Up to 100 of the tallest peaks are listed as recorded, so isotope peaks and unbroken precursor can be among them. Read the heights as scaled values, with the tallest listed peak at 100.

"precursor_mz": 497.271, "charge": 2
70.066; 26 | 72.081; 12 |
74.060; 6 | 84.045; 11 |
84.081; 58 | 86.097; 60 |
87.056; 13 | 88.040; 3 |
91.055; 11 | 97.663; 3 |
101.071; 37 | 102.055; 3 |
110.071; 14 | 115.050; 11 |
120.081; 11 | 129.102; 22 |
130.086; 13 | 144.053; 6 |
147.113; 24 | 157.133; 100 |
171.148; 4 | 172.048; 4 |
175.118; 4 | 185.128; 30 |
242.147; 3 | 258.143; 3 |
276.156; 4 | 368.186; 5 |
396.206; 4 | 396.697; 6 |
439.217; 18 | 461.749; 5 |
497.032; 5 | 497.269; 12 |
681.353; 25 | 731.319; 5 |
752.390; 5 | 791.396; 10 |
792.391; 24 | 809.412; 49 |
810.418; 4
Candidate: ALQK[GG]YEK, probability 0.99
Elemental formula: C44H72N12O14
Monoisotopic mass: 992.5291 Da
Explained intensity: 78%
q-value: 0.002
Protein match: T-complex protein 1 subunit epsilon (Cct5, P80316)
Location: 276-282
Protein's organism: Mus musculus
Residues the ladder does not order: none
Explained peaks:
157.133 → a(2)
86.097 → Imm-L/I
84.081 → Imm-K-17
809.412 → y(5)
101.071 → Imm-Q
185.128 → b(2)
681.353 → y(4)
147.113 → y(1)
792.391 → y(5)-17
129.102 → y(1)-18
439.217 → y(3)
130.086 → y(1)-17
497.269 → precursor(2+)
84.045 → Imm-E-18
791.396 → y(5)-18
396.697 → y(5)-17(2+)
461.749 → y(6)(2+)
396.206 → y(5)-18(2+)
276.156 → y(2)
810.418 → y(5) M+1
242.147 → internal-LQ
258.143 → y(2)-18
102.055 → Imm-E

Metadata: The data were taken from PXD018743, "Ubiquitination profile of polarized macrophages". organism=Mus musculus. Conditions of this sample: material: macrophages; treatment: lipopolysaccharide; extract: K-ε-GG ubiquitin remnant peptide enrichment. Digestion: trypsin. The peptide ions were fragmented by HCD; the mass spectrometer was Q Exactive.